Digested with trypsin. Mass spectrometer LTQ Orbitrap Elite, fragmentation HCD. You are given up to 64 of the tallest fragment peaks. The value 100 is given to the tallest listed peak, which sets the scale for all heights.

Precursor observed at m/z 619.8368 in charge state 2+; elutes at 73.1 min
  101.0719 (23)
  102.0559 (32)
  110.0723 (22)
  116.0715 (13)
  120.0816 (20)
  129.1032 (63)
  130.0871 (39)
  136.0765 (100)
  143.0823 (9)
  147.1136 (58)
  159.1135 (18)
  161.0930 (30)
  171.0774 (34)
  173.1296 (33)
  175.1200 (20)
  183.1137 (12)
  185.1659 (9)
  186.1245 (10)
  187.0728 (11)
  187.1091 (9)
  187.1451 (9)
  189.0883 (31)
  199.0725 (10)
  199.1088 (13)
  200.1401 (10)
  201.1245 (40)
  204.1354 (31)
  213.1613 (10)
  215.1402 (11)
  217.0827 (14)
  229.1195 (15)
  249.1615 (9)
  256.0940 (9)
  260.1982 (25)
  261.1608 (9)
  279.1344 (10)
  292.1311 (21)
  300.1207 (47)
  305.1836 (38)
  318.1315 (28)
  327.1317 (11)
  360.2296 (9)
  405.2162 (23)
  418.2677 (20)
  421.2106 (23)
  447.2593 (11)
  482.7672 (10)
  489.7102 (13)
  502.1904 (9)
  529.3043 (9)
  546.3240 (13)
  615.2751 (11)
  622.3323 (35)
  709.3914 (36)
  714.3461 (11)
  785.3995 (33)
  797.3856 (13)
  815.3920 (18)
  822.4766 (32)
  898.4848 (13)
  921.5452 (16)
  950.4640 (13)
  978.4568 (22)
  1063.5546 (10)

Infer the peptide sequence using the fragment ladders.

Taking the precursor at m/z 619.8368 with its charge of 2+, we get a neutral mass of 1237.659 Da.

y ladder, read from the C-terminal end, beginning with water plus a proton (19.018):
y1 147.1136: +128.0958 = K
y2 204.1354: +57.0218 = G
y3 305.1836: +101.0482 = T
y4 418.2677: +113.0841 = L/I
y5 546.3240: +128.0563 = Q
y6 709.3914: +163.0674 = Y
y7 822.4766: +113.0852 = L/I
y8 921.5452: +99.0686 = V
Step from the last y ion to MH+: 317.12 = tentatively M + W, order unknown

With a proton (1.007) as the starting point, the b ladder from the N-terminus reads:
b2 189.0883: +188.0810 = tentatively G + M, or S + T, order unknown
b3 318.1315: +129.0432 = E

Putting the steps together: (188.0810 Da)EVLYQLTGK. This is not a full sequence. Any L could be I.

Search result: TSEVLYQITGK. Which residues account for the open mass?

188.0810 = TS (calculated 188.080)
The whole peptide comes to 1237.655 Da, against 1237.659 measured.

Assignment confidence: 0.99
Explained peaks: y1+ = 147.1136 | y2+ = 204.1354 | y3+ = 305.1836 | y4+ = 418.2677 | y5+ = 546.3240 | y6+ = 709.3914 | y7+ = 822.4766 | y8+ = 921.5452 | b2+ = 189.0883 | b3+ = 318.1315 | y1-H2O+ = 129.1032 | y1-NH3+ = 130.0871 | y2-H2O+ = 186.1245 | y2-NH3+ = 187.1091 | y5-NH3+ = 529.3043 | b2-H2O+ = 171.0774 | b3-H2O+ = 300.1207 | a2+ = 161.0930 | int VL-CO = 185.1659 | int IT-CO = 187.1451 | int SE-H2O = 199.0725 | int EV-CO = 201.1245 | int VL = 213.1613 | int IT = 215.1402 | int SE = 217.0827 | int EV = 229.1195 | int YQ = 292.1311 | int LYQ = 405.2162 | Imm-Q = 101.0719 | Imm-E = 102.0559 | Imm-Y = 136.0765